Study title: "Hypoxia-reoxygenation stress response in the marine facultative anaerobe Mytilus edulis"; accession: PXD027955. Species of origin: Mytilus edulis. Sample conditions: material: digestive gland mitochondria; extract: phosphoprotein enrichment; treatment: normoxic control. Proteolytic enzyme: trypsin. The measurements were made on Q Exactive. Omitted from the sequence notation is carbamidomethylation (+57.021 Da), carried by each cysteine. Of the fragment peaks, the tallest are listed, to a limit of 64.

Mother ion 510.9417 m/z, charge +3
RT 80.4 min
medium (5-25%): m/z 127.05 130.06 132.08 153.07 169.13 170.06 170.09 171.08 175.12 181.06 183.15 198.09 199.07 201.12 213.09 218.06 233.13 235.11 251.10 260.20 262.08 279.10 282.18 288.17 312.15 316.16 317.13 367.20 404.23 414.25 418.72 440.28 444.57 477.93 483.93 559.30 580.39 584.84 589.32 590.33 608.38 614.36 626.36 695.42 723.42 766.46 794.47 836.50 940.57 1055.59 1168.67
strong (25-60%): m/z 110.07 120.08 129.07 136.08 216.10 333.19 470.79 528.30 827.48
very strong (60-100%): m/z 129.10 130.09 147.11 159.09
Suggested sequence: TNM[+15.9949]LDLGRPIAWK
ID confidence: 99%
Runners-up: -
Mods: oxidation on M3 | Formula: C68H111N19O19S | Mass error: +0.5 ppm | Cleavages seen: 9 of 12 | Source protein: HLCS (MEDL_61781, A0A8S3V5V8) | Position in protein: 131-143 | Neutral mass: 1529.803 Da | Residues whose order the peaks leave open: T1-N2, G7-R8, P9-I10
Marked peaks: y1-H2O = 129.10, y1-NH3 = 130.09, y1 = 147.11, imm W = 159.09, b2-H2O = 198.09, b2-NH3 = 199.07, b2 = 216.10, internal NM[+15.9949] = 262.08, internal PIA = 282.18, y2-NH3 = 316.16, y2 = 333.19, y3 = 404.23, y7++ = 414.25, y8++ = 470.79, y9++ = 528.30, y10++ = 584.84, y5 = 614.36, y7 = 827.48, y8 = 940.57, y9 = 1055.59, y10 = 1168.67